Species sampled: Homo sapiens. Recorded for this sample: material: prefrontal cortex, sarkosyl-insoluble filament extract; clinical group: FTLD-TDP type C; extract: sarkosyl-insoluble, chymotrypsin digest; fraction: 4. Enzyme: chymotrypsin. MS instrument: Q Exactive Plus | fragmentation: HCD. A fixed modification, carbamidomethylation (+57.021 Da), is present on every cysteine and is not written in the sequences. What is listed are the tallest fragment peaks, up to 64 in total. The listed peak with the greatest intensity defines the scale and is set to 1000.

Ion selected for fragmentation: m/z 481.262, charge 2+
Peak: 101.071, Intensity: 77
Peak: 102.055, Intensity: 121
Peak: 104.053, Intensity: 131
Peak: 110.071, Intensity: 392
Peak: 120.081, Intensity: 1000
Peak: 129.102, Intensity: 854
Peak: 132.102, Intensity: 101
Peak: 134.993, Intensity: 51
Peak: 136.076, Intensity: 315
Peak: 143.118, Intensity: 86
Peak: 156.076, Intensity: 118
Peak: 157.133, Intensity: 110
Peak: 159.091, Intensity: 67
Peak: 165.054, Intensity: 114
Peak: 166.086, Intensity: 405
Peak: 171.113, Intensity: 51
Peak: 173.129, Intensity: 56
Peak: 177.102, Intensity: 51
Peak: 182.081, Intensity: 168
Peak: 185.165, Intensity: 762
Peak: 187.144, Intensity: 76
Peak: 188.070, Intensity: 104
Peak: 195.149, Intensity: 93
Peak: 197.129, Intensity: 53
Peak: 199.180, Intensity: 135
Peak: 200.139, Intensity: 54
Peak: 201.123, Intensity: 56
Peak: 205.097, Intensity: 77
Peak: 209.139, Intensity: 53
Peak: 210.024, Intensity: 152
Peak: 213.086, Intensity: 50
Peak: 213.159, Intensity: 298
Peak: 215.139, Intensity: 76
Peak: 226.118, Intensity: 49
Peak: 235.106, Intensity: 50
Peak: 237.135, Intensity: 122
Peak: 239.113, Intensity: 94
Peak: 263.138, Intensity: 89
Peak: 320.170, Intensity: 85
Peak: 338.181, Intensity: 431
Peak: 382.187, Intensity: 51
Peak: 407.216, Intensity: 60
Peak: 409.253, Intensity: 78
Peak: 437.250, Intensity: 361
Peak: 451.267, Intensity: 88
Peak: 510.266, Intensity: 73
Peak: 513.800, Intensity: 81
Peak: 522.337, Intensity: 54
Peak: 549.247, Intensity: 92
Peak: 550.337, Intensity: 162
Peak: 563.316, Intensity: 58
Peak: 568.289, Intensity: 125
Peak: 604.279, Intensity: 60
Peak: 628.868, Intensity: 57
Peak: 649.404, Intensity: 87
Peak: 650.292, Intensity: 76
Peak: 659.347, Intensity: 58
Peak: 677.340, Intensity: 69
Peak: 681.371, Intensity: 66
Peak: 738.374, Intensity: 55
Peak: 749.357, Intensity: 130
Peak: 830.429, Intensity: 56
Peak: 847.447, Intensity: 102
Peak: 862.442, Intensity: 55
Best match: VLVTHVMY [confident]
Chemical formula: C45H72N10O11S
Calculated monoisotopic mass: 960.5103 Da
Explained intensity: 40%
Bond coverage: 7 of 7
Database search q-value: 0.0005
Protein's organism: Homo sapiens
Residues whose order the peaks leave open: none
Ion assignments: 182.08 is y1, 549.25 is y4, 650.29 is y5, 749.36 is y6, 862.44 is y7, 213.16 is b2, 550.34 is b5, 649.40 is b6, 195.15 is b2-H2O, 185.17 is a2, 522.34 is a5, 320.17 is internal-VTH-H2O, 338.18 is internal-VTH, 437.25 is internal-VTHV, 451.27 is internal-LVTH, 104.05 is M immonium, 110.07 is H immonium, 136.08 is Y immonium